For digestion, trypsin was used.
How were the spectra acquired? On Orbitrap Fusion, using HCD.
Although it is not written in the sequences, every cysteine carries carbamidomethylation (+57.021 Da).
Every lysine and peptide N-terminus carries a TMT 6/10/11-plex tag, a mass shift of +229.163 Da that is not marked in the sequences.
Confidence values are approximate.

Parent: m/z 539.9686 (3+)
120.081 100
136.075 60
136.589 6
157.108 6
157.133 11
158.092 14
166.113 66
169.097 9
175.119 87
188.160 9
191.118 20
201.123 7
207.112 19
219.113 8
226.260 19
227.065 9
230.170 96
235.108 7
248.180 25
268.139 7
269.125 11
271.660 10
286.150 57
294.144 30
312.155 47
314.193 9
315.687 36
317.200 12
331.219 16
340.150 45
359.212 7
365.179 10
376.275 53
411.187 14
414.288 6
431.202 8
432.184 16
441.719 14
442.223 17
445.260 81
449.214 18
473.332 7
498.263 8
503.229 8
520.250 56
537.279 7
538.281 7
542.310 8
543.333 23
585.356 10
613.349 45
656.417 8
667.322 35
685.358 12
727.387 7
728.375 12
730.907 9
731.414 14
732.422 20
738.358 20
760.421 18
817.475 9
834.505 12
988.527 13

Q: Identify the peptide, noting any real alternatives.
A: SQPAFLDAIDRR (0.99)

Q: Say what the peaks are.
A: 120.08 = imm F, 157.11 = y1-H2O, 158.09 = y1-NH3, 166.11 = y2++, 175.12 = y1, 230.17 = whole tag, 314.19 = y2-NH3, 315.69 = y5++, 317.20 = b1, 331.22 = y2, 445.26 = b2, 542.31 = b3, 585.36 = a4, 613.35 = b4, 727.39 = y6-H2O, 732.42 = a5, 760.42 = b5, 988.53 = b7

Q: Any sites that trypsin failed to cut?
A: 1 altogether: after R11.

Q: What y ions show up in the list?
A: y1, y2 and y5.

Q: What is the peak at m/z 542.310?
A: The ion observed at m/z 542.310 is b3. It represents the first 3 residues (SQP), charge 1+.